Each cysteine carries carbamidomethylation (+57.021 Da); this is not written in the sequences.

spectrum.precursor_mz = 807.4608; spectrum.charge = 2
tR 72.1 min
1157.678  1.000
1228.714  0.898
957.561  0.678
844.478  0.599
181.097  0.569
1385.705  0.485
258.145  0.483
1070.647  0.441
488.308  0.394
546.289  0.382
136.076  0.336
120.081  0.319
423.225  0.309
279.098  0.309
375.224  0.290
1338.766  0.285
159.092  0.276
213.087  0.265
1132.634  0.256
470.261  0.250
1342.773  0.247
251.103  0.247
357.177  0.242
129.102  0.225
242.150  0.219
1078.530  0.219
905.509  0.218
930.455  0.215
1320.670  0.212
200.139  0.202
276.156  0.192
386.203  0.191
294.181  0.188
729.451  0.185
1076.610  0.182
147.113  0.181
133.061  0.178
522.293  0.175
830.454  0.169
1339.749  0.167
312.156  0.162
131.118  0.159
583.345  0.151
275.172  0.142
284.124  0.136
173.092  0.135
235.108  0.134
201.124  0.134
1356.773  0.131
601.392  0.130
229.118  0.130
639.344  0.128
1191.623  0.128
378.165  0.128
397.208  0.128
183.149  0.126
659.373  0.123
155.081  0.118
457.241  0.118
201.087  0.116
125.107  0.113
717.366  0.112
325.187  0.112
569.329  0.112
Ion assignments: 147.113 y1, 276.156 y2, 375.224 y3, 488.308 y4, 601.392 y5, 729.451 y6, 844.478 y7, 957.561 y8, 1070.647 y9, 1157.678 y10, 1228.714 y11, 1356.773 y12, 258.145 b3, 386.203 b4, 457.241 b5, 1338.766 b13, 129.102 y1-H2O, 1339.749 y12-NH3, 639.344 b7-H2O, 201.124 int(SL), 229.118 int(ID), 242.150 int(LQ), 357.177 int(IDQ), 470.261 int(LIDQ)
Candidate sequences:
  SGLQASLIDQILVEK, very strong, 99%
Monoisotopic mass: 1612.9036 Da
Share of listed intensity explained: 48%
Bonds covered: 12 of 14
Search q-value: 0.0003
Observed mass: 1612.907 Da
Order not shown by the fragments: S1-L3

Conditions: Cleaved with trypsin. Instrument: Orbitrap Exploris 480.